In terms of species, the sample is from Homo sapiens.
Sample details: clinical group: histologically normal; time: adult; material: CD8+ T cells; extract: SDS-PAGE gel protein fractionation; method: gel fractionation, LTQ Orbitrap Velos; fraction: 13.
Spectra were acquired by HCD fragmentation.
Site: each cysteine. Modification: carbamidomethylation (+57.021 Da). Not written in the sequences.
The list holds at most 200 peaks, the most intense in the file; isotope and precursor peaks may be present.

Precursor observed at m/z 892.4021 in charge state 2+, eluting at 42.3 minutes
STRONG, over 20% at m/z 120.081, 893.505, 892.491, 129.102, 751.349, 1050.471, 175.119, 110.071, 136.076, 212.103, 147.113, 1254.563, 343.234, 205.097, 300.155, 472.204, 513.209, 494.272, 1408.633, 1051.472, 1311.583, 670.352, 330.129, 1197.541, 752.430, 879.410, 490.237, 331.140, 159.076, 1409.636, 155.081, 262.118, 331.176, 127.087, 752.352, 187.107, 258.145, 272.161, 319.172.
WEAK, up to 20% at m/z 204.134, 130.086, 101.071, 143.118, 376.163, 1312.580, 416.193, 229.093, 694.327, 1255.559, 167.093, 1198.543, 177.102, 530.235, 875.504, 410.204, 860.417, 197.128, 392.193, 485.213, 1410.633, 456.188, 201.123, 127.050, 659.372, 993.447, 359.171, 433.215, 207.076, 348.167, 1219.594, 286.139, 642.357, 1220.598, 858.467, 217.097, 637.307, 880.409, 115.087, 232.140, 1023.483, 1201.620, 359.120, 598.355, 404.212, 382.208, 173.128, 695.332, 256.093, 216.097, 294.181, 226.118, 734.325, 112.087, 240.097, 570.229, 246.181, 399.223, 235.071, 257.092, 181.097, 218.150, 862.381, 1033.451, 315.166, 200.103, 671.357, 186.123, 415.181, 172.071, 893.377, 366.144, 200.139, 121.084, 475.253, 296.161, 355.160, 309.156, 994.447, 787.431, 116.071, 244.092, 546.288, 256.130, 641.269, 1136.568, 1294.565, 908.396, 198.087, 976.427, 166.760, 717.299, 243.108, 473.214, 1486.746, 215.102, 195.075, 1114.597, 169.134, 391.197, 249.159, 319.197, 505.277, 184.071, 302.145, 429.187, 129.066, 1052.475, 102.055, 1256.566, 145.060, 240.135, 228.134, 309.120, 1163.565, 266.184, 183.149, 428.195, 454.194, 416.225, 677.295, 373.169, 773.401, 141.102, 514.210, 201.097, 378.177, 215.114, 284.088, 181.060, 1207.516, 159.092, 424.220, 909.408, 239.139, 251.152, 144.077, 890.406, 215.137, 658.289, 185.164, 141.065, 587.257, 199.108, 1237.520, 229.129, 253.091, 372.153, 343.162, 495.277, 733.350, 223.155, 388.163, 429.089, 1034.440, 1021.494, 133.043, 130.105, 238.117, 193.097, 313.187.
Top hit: FGGNPGGFGNQGGFGNSRG
Reliability: very high, 99%
Elemental formula: C76H106N26O25
Explained intensity: 37%
Protein match: TAR DNA-binding protein 43 (TARDBP, Q13148)
Position in protein: 276-294
Taxon: Homo sapiens
Observed mass: 1782.790 Da
Order not shown by the fragments: F1-G2, R18-G19
Annotation:
101.07  Imm-Q
112.09  Imm-R-NH3
120.08  Imm-F
121.08  Imm-F isotope
177.10  a2
205.10  b2
212.10  internal-PGG
215.11  y2-NH3
229.09  internal-GGN
232.14  y2
243.11  internal-QGG
262.12  b3
302.15  y3-NH3
319.17  y3
348.17  a4
359.17  internal-PGGF
376.16  b4
416.19  y4-NH3
433.22  y4
456.19  b5-NH3
473.21  b5
490.24  y5
513.21  b6-NH3
514.21  b6-NH3 isotope
530.24  b6
570.23  b7-NH3
587.26  b7
637.31  y6
677.30  y7-NH3
694.33  y7
695.33  y7 isotope
717.30  b8-NH3
734.33  b8
751.35  y8
752.35  y8 isotope
862.38  y9-NH3
879.41  y9
880.41  y9 isotope
976.43  y10-NH3
993.45  y10
994.45  y10 isotope
1033.45  b11
1050.47  y11
1051.47  y11 isotope
1052.48  y11 2nd isotope
1197.54  y12
1198.54  y12 isotope
1254.56  y13
1255.56  y13 isotope
1256.57  y13 2nd isotope
1294.57  b14
1311.58  y14
1312.58  y14 isotope
1408.63  y15
1409.64  y15 isotope
1410.63  y15 2nd isotope